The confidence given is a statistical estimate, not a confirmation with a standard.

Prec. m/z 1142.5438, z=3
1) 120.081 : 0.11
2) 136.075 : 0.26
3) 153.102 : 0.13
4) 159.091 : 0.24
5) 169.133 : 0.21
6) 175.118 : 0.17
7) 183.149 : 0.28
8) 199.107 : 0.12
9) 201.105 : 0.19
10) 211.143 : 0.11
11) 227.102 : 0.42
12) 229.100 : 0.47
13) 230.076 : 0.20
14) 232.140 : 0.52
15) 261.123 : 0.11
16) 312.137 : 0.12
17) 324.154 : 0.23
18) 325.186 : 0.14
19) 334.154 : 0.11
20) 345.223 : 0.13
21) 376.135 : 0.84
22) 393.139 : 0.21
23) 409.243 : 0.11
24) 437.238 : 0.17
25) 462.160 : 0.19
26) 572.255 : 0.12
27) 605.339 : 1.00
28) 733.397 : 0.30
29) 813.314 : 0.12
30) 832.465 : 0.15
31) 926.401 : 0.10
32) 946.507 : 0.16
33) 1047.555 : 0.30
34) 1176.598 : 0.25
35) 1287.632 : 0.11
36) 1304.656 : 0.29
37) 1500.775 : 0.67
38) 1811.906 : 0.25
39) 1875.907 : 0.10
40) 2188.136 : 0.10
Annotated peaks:
imm(F)	120.08
imm(Y)	136.08
imm(W)	159.09
y1+	175.12
PI-CO internal	183.15
TP internal	199.11
PM-CO internal	201.11
PI internal	211.14
PE internal	227.10
PM internal	229.10
b2+	230.08
y2+	232.14
PY internal	261.12
PEP internal	324.15
PVQ internal	325.19
FW internal	334.15
y3+	345.22
PMM(ox) internal	376.14
b3+	393.14
PEPI internal	437.24
b4-H2O+	462.16
PMM(ox)PV internal	572.26
y5+	605.34
y6+	733.40
b6+	813.31
y7+	832.47
b7+	926.40
y8+	946.51
y9+	1047.56
y10+	1176.60
y11-NH3+	1287.63
y11+	1304.66
y13+	1500.78
y16-CH4SO+	1811.91
y16+	1875.91
Sequence: NDYSFWLSTPEPIPMM(ox)PVQETNVQPYIGR
Estimated probability: 40%
Other candidates: NDYSFWLSTPEPIPM(ox)MPVQETNVQPYIGR, probability 35%; NDYSFWLSTPEPIP(ox)MMPVQETNVQPYIGR, probability 15%
Precursor neutral mass: 3424.610 Da

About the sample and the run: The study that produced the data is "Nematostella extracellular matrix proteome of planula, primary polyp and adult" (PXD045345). This sample is of Nematostella vectensis origin. Recorded for this sample: material: decellularized mesoglea (extracellular matrix). Cleavage enzyme: trypsin. Data acquired on Q Exactive.